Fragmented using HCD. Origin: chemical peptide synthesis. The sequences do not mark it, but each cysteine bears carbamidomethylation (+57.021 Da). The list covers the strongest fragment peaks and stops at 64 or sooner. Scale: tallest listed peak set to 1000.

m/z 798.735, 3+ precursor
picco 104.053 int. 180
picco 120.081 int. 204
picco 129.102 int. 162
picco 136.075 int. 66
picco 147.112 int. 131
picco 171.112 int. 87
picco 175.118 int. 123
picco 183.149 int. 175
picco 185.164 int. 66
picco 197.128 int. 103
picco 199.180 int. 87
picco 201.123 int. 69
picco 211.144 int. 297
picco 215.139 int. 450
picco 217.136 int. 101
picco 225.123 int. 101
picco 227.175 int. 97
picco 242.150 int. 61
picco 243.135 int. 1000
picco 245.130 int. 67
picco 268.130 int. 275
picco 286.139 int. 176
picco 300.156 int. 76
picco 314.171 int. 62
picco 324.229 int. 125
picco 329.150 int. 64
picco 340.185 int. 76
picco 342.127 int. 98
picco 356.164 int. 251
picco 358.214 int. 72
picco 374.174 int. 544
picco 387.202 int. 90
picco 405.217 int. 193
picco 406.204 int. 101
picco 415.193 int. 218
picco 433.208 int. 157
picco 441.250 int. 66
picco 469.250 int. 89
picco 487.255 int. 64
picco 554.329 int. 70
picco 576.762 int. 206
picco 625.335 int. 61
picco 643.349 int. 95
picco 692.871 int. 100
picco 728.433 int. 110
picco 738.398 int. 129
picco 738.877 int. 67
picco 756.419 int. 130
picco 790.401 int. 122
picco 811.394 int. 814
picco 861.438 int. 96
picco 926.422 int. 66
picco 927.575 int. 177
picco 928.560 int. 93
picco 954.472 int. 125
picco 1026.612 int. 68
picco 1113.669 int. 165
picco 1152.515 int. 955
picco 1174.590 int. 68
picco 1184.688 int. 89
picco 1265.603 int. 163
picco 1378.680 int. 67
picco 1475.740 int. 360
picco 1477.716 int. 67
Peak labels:
147.112,y1
811.394,y7
406.204,y7^2
926.422,y8
1152.515,y10
576.762,y10^2
1265.603,y11
1378.680,y12
1475.740,y13
954.472,y17^2
243.135,b2
374.174,b3
487.255,b4
129.102,y1-H2O
225.123,b2-H2O
356.164,b3-H2O
469.250,b4-H2O
215.139,a2
183.149,internal LP-CO
199.180,internal LL-CO
201.123,internal SL
211.144,internal LP
217.136,internal LM-CO
227.175,internal LL
245.130,internal LM
268.130,internal PST-H2O
286.139,internal PST
324.229,internal PLL
340.185,internal LPE
342.127,internal PED
358.214,internal LML
433.208,internal PSTF
643.349,internal PSTFPL
104.053,imm M
120.081,imm F
Assignment: ELMLPSTFPLLPEDPHDDSLK
Estimated probability: 0.99
Next best: -
Mods: none
Molecular formula: C108H168N24O35S
Precursor neutral mass: 2393.183 Da
Residues the ladder does not order: E1-L2, P5-F8, P12-E13, P15-L20